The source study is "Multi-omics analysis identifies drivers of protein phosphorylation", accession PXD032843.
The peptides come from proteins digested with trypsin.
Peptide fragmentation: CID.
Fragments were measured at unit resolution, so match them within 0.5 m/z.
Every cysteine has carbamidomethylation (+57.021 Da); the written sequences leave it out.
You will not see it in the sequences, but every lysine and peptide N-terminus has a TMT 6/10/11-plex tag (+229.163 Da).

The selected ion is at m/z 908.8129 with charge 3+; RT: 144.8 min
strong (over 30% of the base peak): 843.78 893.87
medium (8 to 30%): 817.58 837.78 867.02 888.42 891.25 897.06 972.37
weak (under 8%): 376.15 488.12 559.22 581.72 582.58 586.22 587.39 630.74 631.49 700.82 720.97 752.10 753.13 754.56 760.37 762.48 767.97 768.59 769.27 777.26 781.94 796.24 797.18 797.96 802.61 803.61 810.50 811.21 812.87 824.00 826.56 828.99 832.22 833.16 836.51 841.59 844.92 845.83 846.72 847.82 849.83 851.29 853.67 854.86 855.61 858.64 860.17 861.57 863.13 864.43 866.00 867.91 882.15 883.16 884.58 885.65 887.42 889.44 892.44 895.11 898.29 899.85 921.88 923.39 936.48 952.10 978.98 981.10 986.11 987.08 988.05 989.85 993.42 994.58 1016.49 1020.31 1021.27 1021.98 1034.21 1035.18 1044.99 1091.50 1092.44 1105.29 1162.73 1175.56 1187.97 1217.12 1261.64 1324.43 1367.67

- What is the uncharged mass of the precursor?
  2723.417 Da, obtained as 3 × (m/z − 1.00728).

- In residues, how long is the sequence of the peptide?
  19 residues in total.

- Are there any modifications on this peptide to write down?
  Yes. The peptide carries the following: phosphorylation on S6 and phosphorylation on S16.

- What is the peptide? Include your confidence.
  EEAPAS[+79.9663]PLRPLYPQIS[+79.9663]PLK
Confidence in the match: 0.98

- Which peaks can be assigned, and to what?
  y1	376.15
y7	1091.50
y9	1367.67
y11^2	811.21
b12^2	817.58
y13-98^2	867.02
b9-98	1162.73
b16-98^2	1021.27
y7 iso1	1092.44

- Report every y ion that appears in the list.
  y1, y7, y9 and y11.

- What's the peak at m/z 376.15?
  At m/z 376.15 the ion is y1, which denotes the last residue (K), charge 1+.

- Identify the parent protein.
  Forkhead box protein K1 (Foxk1, P42128), residues 194 to 212.

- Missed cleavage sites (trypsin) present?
  Missed sites: 0.